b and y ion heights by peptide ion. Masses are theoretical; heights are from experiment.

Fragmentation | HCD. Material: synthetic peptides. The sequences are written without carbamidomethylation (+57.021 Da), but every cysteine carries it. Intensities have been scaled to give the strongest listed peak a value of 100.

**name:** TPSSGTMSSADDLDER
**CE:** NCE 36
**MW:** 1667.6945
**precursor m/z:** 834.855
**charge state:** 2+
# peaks
304.162;100 "y2"
1007.428;62 "y9"
647.299;35 "y5"
199.108;34 "b2"
532.273;33 "y4"
1138.468;32 "y10"
920.396;30 "y8"
175.119;26 "y1"
1296.537;20 "y12"
1470.601;18 "y14"
1383.569;16 "y13"
833.364;15 "y7"
1239.516;13 "y11"
286.140;11 "b3"
762.326;9 "y6"
419.188;8 "y3"
430.193;6 "b5"
784.331;6 "y15 2+"
531.241;4 "b6"
1365.547;4 "b14"
373.172;4 "b4"
//

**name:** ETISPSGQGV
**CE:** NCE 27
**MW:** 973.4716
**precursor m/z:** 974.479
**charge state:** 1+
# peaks
544.273;100 "y6"
631.305;46 "y7"
800.378;14 "b8"
744.389;5 "y8"
431.214;5 "b4"
857.400;4 "b9"
615.298;3 "b6"
672.320;3 "b7"
303.166;2 "y3"
360.188;2 "y4"
344.182;1 "b3"
447.220;1 "y5"
528.266;1 "b5"
845.436;1 "y9"
231.098;1 "b2"
//

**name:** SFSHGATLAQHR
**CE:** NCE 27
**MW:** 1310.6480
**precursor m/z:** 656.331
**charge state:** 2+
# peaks
853.464;100 "y8"
495.765;83 "y9 2+"
539.281;76 "y10 2+"
725.405;30 "y6"
796.442;25 "y7"
459.199;23 "b4"
511.274;20 "y4"
516.220;15 "b5"
587.257;15 "b6"
175.119;14 "y1"
990.523;13 "y9"
624.358;12 "y5"
440.236;11 "y3"
1077.555;10 "y10"
612.815;10 "y11 2+"
312.178;10 "y2"
1000.485;9 "b10"
1137.544;9 "b11"
801.389;8 "b8"
235.108;7 "b2"
688.305;6 "b7"
322.140;3 "b3"
427.236;3 "y8 2+"
872.426;3 "b9"
//

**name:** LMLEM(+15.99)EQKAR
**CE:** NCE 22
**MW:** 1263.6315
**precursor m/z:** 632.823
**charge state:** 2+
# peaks
510.761;100 "y8 2+"
576.281;51 "y9 2+"
1020.514;42 "y8"
245.132;36 "b2"
907.430;27 "y7"
778.388;24 "y6"
175.119;23 "y1"
246.156;17 "y2"
374.251;12 "y3"
487.258;11 "b4"
502.310;11 "y4"
631.352;11 "y5"
358.216;10 "b3"
454.219;9 "y7 2+"
//

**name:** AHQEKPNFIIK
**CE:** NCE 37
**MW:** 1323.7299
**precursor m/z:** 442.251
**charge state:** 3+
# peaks
209.103;100 "b2"
147.113;40 "y1"
337.162;19 "b3"
260.197;19 "y2"
466.204;9 "b4"
731.445;8 "y6"
476.735;5 "b8 2+"
373.281;4 "y3"
520.349;4 "y4"
594.299;3 "b5"
366.226;3 "y6 2+"
634.392;2 "y5"
403.201;2 "b7 2+"
952.464;2 "b8"
533.277;1 "b9 2+"
346.180;1 "b6 2+"
859.540;1 "y7"
805.395;1 "b7"
430.274;1 "y7 2+"
1065.548;1 "b9"
988.583;1 "y8"
297.653;1 "b5 2+"
558.824;1 "y9 2+"
//

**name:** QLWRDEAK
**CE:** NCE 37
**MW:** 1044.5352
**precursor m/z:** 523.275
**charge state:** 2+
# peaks
804.400;100 "y6"
147.113;74 "y1"
218.150;72 "y2"
828.400;51 "b6"
917.484;37 "y7"
699.357;30 "b5"
899.437;26 "b7"
450.222;21 "b7 2+"
618.321;12 "y5"
347.193;12 "y3"
462.219;10 "y4"
242.150;10 "b2"
584.330;7 "b4"
402.704;5 "y6 2+"
459.246;5 "y7 2+"
428.229;1 "b3"
//